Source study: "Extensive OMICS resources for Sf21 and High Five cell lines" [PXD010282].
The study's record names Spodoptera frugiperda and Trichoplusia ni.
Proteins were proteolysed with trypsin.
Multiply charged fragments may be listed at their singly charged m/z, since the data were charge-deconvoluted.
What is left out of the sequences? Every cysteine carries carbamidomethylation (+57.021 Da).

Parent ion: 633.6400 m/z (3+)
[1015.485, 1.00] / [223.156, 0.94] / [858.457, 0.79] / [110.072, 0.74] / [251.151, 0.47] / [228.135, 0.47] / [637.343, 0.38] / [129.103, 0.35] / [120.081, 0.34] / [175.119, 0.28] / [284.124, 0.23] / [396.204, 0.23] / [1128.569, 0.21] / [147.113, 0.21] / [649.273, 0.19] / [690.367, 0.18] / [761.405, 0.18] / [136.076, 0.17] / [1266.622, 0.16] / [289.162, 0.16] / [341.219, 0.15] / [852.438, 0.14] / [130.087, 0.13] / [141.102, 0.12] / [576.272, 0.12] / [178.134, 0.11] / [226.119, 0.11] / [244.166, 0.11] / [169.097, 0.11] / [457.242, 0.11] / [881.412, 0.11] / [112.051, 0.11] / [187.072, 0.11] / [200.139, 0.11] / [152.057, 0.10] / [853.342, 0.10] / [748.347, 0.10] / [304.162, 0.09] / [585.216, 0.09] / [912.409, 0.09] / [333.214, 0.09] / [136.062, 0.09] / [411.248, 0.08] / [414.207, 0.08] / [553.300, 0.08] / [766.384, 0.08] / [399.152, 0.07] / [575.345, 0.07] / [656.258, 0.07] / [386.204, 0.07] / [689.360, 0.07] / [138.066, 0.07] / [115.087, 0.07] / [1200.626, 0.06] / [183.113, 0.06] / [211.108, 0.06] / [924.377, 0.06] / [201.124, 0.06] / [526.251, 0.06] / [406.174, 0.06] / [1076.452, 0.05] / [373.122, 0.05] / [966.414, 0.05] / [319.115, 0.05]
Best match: AKGEAPADDGEPADLESVK
Confidence: high
Close rivals: none close
Modified residues: none; Formula: C79H127N21O33; Precursor error: +4.0 ppm; Matched intensity: 23%; Bonds covered: 10 of 18; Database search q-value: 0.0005
Explained peaks: y1-H2O 129.10, y1-NH3 130.09, y1 147.11, b2-NH3 183.11, b2 200.14, b7-H2O^2 304.16, y3 333.21, b4 386.20, b5 457.24, y5 575.35, y6 690.37, y15-H2O^2 748.35, y7 761.41, y8 858.46, b10 912.41